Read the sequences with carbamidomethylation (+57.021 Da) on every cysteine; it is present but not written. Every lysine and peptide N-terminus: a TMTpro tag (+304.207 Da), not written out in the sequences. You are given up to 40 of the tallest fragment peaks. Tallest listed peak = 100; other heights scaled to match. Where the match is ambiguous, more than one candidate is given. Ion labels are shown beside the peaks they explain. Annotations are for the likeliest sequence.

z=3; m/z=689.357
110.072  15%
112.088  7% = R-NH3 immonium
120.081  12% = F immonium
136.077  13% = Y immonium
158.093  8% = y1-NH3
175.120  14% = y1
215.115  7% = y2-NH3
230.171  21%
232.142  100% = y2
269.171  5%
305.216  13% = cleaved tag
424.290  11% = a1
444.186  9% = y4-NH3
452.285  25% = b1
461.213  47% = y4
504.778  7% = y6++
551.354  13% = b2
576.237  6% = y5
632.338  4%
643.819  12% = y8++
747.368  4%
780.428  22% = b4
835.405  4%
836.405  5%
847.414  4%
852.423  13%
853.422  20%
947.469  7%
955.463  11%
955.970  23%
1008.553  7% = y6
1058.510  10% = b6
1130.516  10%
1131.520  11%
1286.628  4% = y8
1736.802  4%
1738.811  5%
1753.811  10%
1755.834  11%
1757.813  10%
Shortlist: {"FVNDYDKDNDGR": "confident, 99%"}
Modifications: only the fixed ones
Calculated monoisotopic mass: 2065.0362 Da
Matched intensity: 63%
Protein match: Reticulocalbin-2 (Rcn2, Q8BP92)
Taxon: Mus musculus
Neutral mass: 2065.049 Da
Order taken from the database: N3-D4, Y5-D6, N9-D10

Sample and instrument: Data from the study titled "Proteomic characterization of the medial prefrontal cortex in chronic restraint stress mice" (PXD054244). Species of origin: Mus musculus. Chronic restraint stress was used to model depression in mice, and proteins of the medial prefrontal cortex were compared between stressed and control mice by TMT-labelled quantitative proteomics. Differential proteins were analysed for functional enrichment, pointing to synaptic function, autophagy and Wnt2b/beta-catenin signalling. Recorded for this sample: material: medial prefrontal cortex. Enzyme: trypsin. Instrument = Orbitrap Fusion Lumos.